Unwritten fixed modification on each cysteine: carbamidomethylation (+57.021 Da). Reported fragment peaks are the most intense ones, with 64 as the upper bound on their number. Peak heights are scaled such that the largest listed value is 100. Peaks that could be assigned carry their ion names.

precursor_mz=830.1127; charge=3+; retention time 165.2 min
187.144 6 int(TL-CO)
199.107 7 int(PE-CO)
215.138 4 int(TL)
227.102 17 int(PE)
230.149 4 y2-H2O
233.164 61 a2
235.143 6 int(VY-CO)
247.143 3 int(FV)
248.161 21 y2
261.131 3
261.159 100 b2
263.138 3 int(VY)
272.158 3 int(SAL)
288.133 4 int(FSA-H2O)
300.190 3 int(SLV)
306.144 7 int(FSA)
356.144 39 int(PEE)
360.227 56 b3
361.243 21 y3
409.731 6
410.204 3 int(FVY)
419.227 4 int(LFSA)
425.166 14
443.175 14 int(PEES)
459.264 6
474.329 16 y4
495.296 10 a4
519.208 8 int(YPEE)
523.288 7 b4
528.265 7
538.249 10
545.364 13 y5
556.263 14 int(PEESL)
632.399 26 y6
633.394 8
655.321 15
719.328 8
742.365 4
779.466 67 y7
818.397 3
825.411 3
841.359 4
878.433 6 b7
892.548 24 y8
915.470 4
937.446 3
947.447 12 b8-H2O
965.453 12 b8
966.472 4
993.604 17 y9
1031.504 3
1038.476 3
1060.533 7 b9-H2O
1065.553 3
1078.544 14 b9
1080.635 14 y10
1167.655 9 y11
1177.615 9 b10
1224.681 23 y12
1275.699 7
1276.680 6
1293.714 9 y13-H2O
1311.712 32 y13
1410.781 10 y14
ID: LFVYPEESLVSGSSTLFSALLTK
Estimated confidence: 0.99
Lower-ranked matches: n/a
Mass error: +0.6 ppm | Explained intensity: 86% | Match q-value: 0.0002 | From protein: X-ray repair cross-complementing protein 6 (Xrcc6, P23475) | Observed mass: 2487.316 Da | Termini: one end was not made by the enzyme | Stretches of unproven order: L1-F2, P5-E7, T22-K23

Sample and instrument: Species of origin: Mus musculus. Sample details: strain: Pkd1 flox/flox; Pax8rtTA; TetOCre; material: primary kidney cell culture; extract: anti-Anks3 immunoprecipitate, 75 kDa gel band. Protease: trypsin. Note that the instrument was Q Exactive Plus.